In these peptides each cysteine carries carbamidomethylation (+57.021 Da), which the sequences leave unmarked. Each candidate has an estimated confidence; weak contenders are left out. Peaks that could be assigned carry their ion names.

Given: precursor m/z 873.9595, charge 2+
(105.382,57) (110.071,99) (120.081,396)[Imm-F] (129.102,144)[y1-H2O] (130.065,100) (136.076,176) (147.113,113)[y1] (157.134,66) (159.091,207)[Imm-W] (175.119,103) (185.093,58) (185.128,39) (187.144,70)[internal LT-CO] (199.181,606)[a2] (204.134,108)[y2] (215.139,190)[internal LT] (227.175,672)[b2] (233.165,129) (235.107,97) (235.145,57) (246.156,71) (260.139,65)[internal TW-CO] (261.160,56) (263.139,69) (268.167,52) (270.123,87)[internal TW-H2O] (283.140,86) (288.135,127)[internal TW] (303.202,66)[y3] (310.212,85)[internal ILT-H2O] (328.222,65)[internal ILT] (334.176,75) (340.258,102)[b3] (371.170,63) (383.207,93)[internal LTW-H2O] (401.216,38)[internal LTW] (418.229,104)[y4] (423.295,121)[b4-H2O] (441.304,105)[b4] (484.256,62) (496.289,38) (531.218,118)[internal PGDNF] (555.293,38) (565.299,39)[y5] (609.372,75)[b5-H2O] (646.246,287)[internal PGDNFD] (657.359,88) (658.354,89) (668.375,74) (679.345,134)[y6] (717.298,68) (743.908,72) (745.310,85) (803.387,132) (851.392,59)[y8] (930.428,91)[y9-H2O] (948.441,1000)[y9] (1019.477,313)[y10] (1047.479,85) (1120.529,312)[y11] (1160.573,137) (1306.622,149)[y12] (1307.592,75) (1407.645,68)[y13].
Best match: IILTWTAPGDNFDVGK - 99%
Chemical formula: C81H123N19O24
Matched intensity: 71%
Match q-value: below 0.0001
Protein match: Calcium-activated chloride channel regulator 4 (CLCA4, Q14CN2)
Protein positions: 770-785

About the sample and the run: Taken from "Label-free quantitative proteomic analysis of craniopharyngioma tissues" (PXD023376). The sample was sourced from Homo sapiens. The proteins had been digested by trypsin. Precursors were fragmented using HCD; instrument: Q Exactive Plus.